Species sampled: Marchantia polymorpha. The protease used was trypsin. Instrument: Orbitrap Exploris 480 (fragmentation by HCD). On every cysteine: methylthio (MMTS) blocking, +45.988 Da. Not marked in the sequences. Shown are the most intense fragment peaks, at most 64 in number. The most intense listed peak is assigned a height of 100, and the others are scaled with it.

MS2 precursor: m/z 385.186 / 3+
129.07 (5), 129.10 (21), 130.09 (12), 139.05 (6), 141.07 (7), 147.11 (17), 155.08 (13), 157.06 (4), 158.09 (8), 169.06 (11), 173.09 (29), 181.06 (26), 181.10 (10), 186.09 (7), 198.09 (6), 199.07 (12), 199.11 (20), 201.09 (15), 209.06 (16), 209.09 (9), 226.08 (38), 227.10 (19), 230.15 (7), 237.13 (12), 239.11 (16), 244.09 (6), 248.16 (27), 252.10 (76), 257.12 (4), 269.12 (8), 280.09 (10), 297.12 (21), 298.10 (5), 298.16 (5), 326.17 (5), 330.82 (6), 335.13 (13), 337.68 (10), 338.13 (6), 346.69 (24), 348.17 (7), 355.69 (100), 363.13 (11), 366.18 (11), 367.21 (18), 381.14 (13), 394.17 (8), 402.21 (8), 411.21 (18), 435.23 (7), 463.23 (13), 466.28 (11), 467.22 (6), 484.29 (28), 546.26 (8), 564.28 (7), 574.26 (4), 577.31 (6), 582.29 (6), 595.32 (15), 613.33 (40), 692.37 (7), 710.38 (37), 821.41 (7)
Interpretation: ENAEPEVHTK (almost certain, 99%)
Mods: none; Formula: C48H76N14O19; Intensity explained: 67%; Backbone bonds with an ion: 6 of 9; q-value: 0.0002
Peak identities: 129.10 is y1-H2O | 130.09 is y1-NH3 | 147.11 is y1 | 158.09 is internal NA-CO | 173.09 is internal AE-CO | 186.09 is internal NA | 199.11 is internal EP-CO | 201.09 is internal AE | 209.09 is internal EP-H2O | 226.08 is b2-H2O | 227.10 is internal EP | 230.15 is y2-H2O | 237.13 is internal VH | 239.11 is internal HT | 244.09 is b2 | 248.16 is y2 | 297.12 is b3-H2O | 298.10 is b3-NH3 | 298.16 is y5-H2O^2 | 326.17 is internal PEV | 346.69 is y6-H2O^2 | 348.17 is internal EVH-H2O | 355.69 is y6^2 | 366.18 is internal EVH | 367.21 is y3-H2O | 411.21 is y7-H2O^2 | 463.23 is internal PEVH | 466.28 is y4-H2O | 467.22 is internal EVHT | 484.29 is y4 | 564.28 is internal PEVHT | 595.32 is y5-H2O | 613.33 is y5 | 692.37 is y6-H2O | 710.38 is y6 | 821.41 is y7-H2O